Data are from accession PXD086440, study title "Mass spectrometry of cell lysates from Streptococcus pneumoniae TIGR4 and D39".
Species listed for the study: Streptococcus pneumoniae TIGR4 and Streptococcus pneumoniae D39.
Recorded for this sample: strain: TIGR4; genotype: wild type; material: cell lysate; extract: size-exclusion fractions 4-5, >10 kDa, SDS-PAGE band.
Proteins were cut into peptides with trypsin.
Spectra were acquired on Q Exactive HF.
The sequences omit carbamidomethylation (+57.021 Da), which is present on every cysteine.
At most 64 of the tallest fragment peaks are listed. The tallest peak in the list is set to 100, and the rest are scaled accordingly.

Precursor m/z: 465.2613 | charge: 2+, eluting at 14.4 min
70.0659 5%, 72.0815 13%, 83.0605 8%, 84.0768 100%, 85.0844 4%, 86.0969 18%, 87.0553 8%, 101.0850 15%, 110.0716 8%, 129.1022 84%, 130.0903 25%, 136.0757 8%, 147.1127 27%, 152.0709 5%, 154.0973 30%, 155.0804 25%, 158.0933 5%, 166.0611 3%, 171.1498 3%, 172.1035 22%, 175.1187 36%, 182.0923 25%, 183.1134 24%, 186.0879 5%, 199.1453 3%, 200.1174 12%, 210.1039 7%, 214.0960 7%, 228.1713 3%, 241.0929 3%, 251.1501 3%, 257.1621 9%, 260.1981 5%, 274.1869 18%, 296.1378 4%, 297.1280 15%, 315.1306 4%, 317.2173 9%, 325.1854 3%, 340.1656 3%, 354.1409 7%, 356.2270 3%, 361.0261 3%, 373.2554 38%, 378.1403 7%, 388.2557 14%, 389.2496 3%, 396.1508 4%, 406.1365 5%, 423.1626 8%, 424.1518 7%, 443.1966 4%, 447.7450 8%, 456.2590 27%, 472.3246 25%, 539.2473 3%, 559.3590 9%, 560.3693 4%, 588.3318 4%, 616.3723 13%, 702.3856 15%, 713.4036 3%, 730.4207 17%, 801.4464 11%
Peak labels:
72.0815: immonium V
87.0553: immonium N
158.0933: y1-NH3
175.1187: y1
182.0923: b2-H2O
257.1621: y2-NH3
274.1869: y2
296.1378: b3-H2O
354.1409: b4-NH3
356.2270: y3-NH3
373.2554: y3
456.2590: prec-H2O++
472.3246: y4
559.3590: y5
616.3723: y6
730.4207: y7
Top hit: QANGSVVVR, 99%
Modifications: none
Precursor mass error: -1.1 ppm
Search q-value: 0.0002
Source protein: Polyribonucleotide nucleotidyltransferase (pnp, Q04LT4)
Residues: 25-33
Observed mass: 928.508 Da
Residues whose order the peaks leave open: Q1-A2
Looks chimeric with: KVNAEAGLK, 2+, precursor 465.27. Ions: y1 147.1127, b2 228.1713, y2 260.1981, y3 317.2173, y4 388.2557, y6 588.3318, y8 801.4464